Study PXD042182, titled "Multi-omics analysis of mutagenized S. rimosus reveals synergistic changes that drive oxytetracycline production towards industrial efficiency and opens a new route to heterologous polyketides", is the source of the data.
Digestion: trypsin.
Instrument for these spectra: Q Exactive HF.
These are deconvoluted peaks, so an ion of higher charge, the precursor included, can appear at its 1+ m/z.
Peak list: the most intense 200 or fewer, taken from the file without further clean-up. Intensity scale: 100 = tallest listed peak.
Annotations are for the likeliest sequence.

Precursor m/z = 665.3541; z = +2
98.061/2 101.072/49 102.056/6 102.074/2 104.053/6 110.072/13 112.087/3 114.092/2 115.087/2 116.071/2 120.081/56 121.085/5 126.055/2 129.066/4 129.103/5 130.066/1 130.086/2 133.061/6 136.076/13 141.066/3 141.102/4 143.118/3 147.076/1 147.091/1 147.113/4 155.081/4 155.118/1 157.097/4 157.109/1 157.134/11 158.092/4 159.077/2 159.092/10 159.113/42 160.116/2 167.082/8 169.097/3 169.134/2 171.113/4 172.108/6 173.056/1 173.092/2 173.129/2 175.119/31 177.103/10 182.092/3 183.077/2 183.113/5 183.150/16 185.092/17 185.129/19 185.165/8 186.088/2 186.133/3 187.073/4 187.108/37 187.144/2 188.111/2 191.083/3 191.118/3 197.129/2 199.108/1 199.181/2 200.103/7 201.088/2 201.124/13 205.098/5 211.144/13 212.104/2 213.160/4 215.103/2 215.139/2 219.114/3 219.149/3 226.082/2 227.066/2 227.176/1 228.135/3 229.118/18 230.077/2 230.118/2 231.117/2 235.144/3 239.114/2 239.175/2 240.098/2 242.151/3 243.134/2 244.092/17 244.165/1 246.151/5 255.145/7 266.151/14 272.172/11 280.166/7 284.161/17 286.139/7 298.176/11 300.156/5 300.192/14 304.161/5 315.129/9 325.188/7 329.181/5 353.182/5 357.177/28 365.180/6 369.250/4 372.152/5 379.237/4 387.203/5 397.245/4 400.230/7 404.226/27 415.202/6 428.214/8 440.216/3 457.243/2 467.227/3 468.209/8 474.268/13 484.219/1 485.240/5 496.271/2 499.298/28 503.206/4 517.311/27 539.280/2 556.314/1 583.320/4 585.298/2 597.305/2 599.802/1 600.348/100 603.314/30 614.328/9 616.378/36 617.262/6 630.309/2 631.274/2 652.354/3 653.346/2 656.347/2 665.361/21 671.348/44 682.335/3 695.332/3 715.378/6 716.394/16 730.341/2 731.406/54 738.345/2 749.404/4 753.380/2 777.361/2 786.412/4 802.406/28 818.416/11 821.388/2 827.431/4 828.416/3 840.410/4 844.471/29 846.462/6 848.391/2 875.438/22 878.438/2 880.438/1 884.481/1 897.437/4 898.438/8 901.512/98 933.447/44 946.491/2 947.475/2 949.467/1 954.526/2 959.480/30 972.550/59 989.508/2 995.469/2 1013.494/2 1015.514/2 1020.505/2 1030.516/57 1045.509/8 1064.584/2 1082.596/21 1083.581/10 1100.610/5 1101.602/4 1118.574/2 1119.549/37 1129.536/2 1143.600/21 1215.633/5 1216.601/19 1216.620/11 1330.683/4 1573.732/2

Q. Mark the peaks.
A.
immonium Q 101.072
immonium E 102.056
immonium Q isotope 102.074
immonium R-NH3 112.087
y1-H2O 157.109
y1-NH3 158.092
a2 159.113
a2 isotope 160.116
b2-H2O 169.097
y1 175.119
b2 187.108
b2 isotope 188.111
b3 300.192
y2 304.161
y4-NH3 457.243
y4 474.268
y5-H2O 585.298
y5 603.314
precursor-H2O++ 656.347
y6 716.394
y7-NH3 827.431
y8 959.480
y9-NH3 1013.494
y9 1030.516
y10 1143.600

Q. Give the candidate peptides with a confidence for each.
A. SVLADQLEAVER
Certainty: very high, 99%
Runners-up: -

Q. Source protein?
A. sulfate adenylyltransferase (cysNC, A0ABY3YWD7), residues 43 to 54.

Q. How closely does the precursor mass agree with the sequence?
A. The calculated m/z comes out at 665.3541, for an error of 0.0 ppm.

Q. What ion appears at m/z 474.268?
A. The annotation at m/z 474.268 is y4, which stands for the last 4 residues (AVER), charge 1+.